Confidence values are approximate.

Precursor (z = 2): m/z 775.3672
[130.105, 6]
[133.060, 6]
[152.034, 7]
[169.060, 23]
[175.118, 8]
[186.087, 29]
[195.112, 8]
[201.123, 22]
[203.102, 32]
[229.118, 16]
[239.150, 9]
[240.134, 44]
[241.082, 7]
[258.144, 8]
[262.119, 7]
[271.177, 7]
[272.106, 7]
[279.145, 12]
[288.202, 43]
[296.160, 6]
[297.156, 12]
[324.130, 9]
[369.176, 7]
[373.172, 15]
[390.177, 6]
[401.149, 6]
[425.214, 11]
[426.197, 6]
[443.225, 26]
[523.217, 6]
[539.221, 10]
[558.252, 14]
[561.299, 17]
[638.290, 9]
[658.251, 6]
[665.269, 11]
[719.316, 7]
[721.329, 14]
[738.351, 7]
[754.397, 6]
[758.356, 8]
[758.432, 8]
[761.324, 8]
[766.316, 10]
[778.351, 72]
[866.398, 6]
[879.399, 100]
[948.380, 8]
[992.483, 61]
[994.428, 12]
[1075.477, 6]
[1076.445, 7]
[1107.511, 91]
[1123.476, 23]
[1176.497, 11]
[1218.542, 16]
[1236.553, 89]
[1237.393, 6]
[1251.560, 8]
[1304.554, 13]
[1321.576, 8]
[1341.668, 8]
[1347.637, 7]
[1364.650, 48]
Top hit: GQKEDLTGC(+57.02)GTDRL
Reliability: 99%
Modified residues: carbamidomethylation on C9; Cleavages seen: 9 of 13; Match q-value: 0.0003; Protein match: Uncharacterized protein (C46E10.1, O44718); Location: 273-286; Protein's organism: Caenorhabditis elegans; Precursor neutral mass: 1548.720 Da; Stretches of unproven order: G1-Q2, G10-D12, R13-L14
Peak assignments:
[130.105, 6] <unknown>
[133.060, 6] <unknown>
[152.034, 7] <unknown>
[169.060, 23] <b2-NH3+>
[175.118, 8] <unknown>
[186.087, 29] <b2+>
[195.112, 8] <unknown>
[201.123, 22] <internal-DL-CO>
[203.102, 32] <unknown>
[229.118, 16] <internal-DL>
[239.150, 9] <unknown>
[240.134, 44] <internal-KE-H2O>
[241.082, 7] <unknown>
[258.144, 8] <internal-KE>
[262.119, 7] <unknown>
[271.177, 7] <y2-NH3+>
[272.106, 7] <unknown>
[279.145, 12] <unknown>
[288.202, 43] <y2+>
[296.160, 6] <unknown>
[297.156, 12] <b3-NH3+>
[324.130, 9] <unknown>
[369.176, 7] <unknown>
[373.172, 15] <internal-KED>
[390.177, 6] <unknown>
[401.149, 6] <unknown>
[425.214, 11] <b4-H2O+>
[426.197, 6] <b4-NH3+>
[443.225, 26] <b4+>
[523.217, 6] <unknown>
[539.221, 10] <unknown>
[558.252, 14] <b5+>
[561.299, 17] <y5+>
[638.290, 9] <unknown>
[658.251, 6] <unknown>
[665.269, 11] <unknown>
[719.316, 7] <unknown>
[721.329, 14] <y6+>
[738.351, 7] <y13-NH3++>
[754.397, 6] <unknown>
[758.356, 8] <unknown>
[758.432, 8] <unknown>
[761.324, 8] <y7-NH3+>
[766.316, 10] <unknown>
[778.351, 72] <y7+>
[866.398, 6] <unknown>
[879.399, 100] <y8+>
[948.380, 8] <unknown>
[992.483, 61] <y9+>
[994.428, 12] <unknown>
[1075.477, 6] <unknown>
[1076.445, 7] <unknown>
[1107.511, 91] <y10+>
[1123.476, 23] <unknown>
[1176.497, 11] <unknown>
[1218.542, 16] <y11-H2O+>
[1236.553, 89] <y11+>
[1237.393, 6] <unknown>
[1251.560, 8] <unknown>
[1304.554, 13] <unknown>
[1321.576, 8] <unknown>
[1341.668, 8] <unknown>
[1347.637, 7] <unknown>
[1364.650, 48] <y12+>

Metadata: Species sampled: Caenorhabditis elegans. Sample conditions: strain: syp-4::ha(ie29); gfp::cosa-1(meIs8); genotype: HA-tagged SYP-4, GFP-tagged COSA-1; material: meiotic nuclei from germline; time: young adult (48 hours after L1); medium: peptone-enriched nematode growth medium with E. coli OP50; treatment: bait: anti-HA antibody (SYP-4::HA); extract: anti-HA immunoprecipitation, in-gel digestion. For digestion, chymotrypsin was used.